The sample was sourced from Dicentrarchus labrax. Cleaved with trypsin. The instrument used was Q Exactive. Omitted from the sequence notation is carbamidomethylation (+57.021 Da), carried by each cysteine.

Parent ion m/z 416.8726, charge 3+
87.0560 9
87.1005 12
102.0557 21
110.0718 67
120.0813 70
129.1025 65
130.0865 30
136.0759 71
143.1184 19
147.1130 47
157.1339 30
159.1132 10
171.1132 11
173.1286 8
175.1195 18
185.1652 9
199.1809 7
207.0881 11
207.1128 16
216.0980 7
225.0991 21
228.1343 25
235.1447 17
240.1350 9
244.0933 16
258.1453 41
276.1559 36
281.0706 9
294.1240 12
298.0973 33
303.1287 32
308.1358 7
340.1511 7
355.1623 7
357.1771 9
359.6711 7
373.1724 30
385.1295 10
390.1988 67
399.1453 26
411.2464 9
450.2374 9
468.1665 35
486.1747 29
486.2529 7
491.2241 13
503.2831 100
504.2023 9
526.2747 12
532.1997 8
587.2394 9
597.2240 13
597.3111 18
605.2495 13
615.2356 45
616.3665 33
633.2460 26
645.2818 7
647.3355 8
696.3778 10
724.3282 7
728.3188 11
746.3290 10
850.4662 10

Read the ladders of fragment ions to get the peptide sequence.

The neutral mass calculated from the precursor m/z 416.8726 and charge 3+ is 1247.596 Da.

Starting from water plus a proton (19.018), the y series reads from the C-terminus:
y1 147.1130: +128.0952 = K
y2 276.1559: +129.0429 = E
y3 390.1988: +114.0429 = N
y4 503.2831: +113.0843 = L/I
y5 616.3665: +113.0834 = L/I
y7 850.4662: +234.0997 = a gap that fits A + Y, or F + S, or H + P (order open)
MH+ exceeds the last y ion by 398.14, corresponding to an unassigned stretch

b fragments, read from the N-terminus, starting with one proton (1.007):
b? 399.1453: +398.1380 = an unassigned stretch
b? 486.1747: +87.0294 = S
b? 633.2460: +147.0713 = F
b? 746.3290: +113.0830 = L/I

These singly charged ions give only part of the sequence: (398.1380 Da)SFLLNEK. L = Leu or Ile.

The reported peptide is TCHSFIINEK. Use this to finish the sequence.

- TC(cam)H: calculated 398.137, observed 398.1380
Total: 1247.597 Da calculated, 1247.596 Da from the precursor.

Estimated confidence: near certain, 99%
Peak assignments: y1+ 147.1130, y2+ 276.1559, y3+ 390.1988, y4+ 503.2831, y5+ 616.3665, y7+ 850.4662, b3+ 399.1453, b4+ 486.1747, b5+ 633.2460, b6+ 746.3290, y1-H2O+ 129.1025, y1-NH3+ 130.0865, y2-H2O+ 258.1453, y3-NH3+ 373.1724, y4-NH3+ 486.2529, b4-H2O+ 468.1665, b5-H2O+ 615.2356, b6-H2O+ 728.3188, a5+ 605.2495, int. HS-H2O 207.0881, int. NE-CO 216.0980, int. HS 225.0991, int. IN 228.1343, int. NE 244.0933, int. CH 298.0973, int. INE 357.1771, int. CHS 385.1295, int. CHSF 532.1997, imm. N 87.0560, imm. E 102.0557, imm. H 110.0718, imm. F 120.0813